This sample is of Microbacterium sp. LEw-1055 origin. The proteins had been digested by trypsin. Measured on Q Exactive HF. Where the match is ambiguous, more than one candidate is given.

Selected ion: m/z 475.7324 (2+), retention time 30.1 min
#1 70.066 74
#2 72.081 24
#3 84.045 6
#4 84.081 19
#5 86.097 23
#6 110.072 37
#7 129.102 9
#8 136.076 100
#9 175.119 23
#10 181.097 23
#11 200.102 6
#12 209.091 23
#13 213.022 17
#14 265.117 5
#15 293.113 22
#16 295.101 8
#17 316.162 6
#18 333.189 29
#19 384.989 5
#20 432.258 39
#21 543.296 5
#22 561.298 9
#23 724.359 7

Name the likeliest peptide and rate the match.
EPYEVTGR
How sure: 99%

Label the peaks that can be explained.
70.066 Imm-P, 72.081 Imm-V, 84.045 Imm-E-H2O, 136.076 Imm-Y, 175.119 y1, 209.091 b2-H2O, 265.117 int. YE-CO, 293.113 int. YE, 316.162 y3-NH3, 333.189 y3, 432.258 y4, 543.296 y5-H2O, 561.298 y5, 724.359 y6